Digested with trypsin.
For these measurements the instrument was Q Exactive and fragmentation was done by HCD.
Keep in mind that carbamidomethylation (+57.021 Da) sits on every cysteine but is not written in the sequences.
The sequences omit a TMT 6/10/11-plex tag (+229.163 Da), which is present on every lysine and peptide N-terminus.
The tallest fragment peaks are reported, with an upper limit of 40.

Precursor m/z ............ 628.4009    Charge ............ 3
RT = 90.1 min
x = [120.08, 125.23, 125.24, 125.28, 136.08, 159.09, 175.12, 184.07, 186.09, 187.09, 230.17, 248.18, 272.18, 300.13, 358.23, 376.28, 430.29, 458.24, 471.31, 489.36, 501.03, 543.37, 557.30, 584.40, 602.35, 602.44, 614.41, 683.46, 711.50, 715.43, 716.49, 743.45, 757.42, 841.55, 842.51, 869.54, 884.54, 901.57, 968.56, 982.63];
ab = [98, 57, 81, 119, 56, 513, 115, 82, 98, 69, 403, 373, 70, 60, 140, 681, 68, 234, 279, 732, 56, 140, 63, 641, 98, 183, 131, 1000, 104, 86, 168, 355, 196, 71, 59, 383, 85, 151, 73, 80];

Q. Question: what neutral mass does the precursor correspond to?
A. 1882.181 Da, i.e. (m/z − 1.00728) × 3.

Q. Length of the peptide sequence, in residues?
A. Its length is 12 residues.

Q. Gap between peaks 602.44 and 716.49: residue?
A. The gap comes to 114.05. The residue that fits is asparagine (N), residue mass 114.04.

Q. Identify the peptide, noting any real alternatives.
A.
1. QLLVWIGQNLLK	99%

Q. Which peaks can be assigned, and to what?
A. immonium W at 159.09, GQ internal at 186.09, tag ion at 230.17, GQN internal at 300.13, b1+ at 358.23, y1+ at 376.28, b2+ at 471.31, y2+ at 489.36, b3+ at 584.40, y3+ at 602.44, b4+ at 683.46, y4+ at 716.49, a5+ at 841.55, b5+ at 869.54, y6-NH3+ at 884.54, y6+ at 901.57, b6+ at 982.63

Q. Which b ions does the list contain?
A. b1, b2, b3, b4, b5 and b6.